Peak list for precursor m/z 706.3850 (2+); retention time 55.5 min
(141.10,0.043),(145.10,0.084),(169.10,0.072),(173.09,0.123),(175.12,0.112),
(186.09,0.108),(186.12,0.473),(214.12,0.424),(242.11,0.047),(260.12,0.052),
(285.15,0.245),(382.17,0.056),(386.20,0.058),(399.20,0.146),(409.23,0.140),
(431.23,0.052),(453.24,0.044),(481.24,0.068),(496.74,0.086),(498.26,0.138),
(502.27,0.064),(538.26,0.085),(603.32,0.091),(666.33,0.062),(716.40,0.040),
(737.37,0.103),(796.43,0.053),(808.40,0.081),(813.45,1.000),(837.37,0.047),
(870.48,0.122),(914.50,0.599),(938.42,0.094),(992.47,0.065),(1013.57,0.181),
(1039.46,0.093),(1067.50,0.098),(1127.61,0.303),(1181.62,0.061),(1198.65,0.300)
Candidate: NVANVTPLTAQQR
Est. probability: 0.99
PTMs: none; Share of listed intensity explained: 78%; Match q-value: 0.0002; From protein: Myb-binding protein 1A (Mybbp1a, O35821); Residues: 556-568; Taxon: Rattus norvegicus; Observed mass: 1410.755 Da
Labelled peaks: TA-CO internal 145.10, TA internal 173.09, y1 175.12, AN internal 186.09, a2 186.12, b2 214.12, b3 285.15, b4-NH3 382.17, ANVT internal 386.20, b4 399.20, y3 431.23, b5-NH3 481.24, b5 498.26, y4 502.27, y5 603.32, y6 716.40, y7-NH3 796.43, y7 813.45, y8 914.50, y9 1013.57, y10 1127.61, y11-NH3 1181.62, y11 1198.65

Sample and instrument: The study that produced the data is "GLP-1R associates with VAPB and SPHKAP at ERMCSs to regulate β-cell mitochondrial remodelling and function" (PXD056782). The specimen is from Rattus norvegicus. The study asks how the activated GLP-1 receptor in pancreatic beta cells links to mitochondrial remodelling. Anti-FLAG co-immunoprecipitates from rat INS-1 832/3 cells stably expressing SNAP/FLAG-tagged human GLP-1R were analysed by label-free LC-MS/MS to define receptor interactors under vehicle versus brief agonist stimulation. The sample: material: beta cell line (insulinoma cells); extract: anti-FLAG co-immunoprecipitate, on-bead tryptic digest. Protease for the digest: trypsin. Fragmentation: HCD; instrument: Q Exactive.